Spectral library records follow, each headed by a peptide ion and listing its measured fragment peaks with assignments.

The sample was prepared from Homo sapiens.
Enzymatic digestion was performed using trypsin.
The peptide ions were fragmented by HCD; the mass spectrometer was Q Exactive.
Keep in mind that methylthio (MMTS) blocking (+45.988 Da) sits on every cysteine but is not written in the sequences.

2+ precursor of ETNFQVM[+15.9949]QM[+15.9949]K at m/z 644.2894
101.072 = 201 (immonium Q);
102.055 = 417 (a1);
110.072 = 129;
120.081 = 750 (immonium F);
129.102 = 444 (y1-H2O);
130.086 = 187 (y1-NH3);
140.071 = 250;
147.113 = 418 (y1);
157.097 = 554;
158.081 = 103;
158.964 = 141;
175.119 = 142;
185.092 = 680;
195.077 = 241;
199.180 = 533;
203.103 = 276 (a2);
213.087 = 530 (b2-H2O);
216.098 = 187;
227.176 = 343;
231.098 = 284 (b2);
234.124 = 442;
262.118 = 172;
276.101 = 117;
276.135 = 216;
283.104 = 423;
294.148 = 287 (y2);
309.120 = 483;
314.207 = 153;
327.130 = 955 (b3-H2O);
345.140 = 238 (b3);
390.177 = 148 (y6-NH3(2+));
404.196 = 266 (y3-H2O);
405.179 = 206 (y3-NH3);
422.206 = 226 (y3);
429.178 = 175;
446.204 = 413;
472.222 = 112 (y7(2+));
474.199 = 592 (b4-H2O);
479.734 = 122;
488.738 = 1000;
505.245 = 587 (y4-CH4SO);
523.249 = 132;
532.254 = 642;
540.316 = 107;
547.284 = 307;
569.243 = 996 (y4);
585.230 = 167;
604.314 = 645 (y5-CH4SO);
668.308 = 868 (y5);
715.345 = 354;
732.371 = 420 (y6-CH4SO);
735.362 = 179;
778.359 = 103;
779.344 = 292 (y6-NH3);
796.371 = 573 (y6);
822.399 = 167;
879.430 = 531;
943.438 = 326 (y7);
976.469 = 651;
993.480 = 208 (y8-CH4SO);
1021.545 = 152;
1057.476 = 158 (y8);
1063.503 = 632;
1085.542 = 285
Confidence: very high, 99%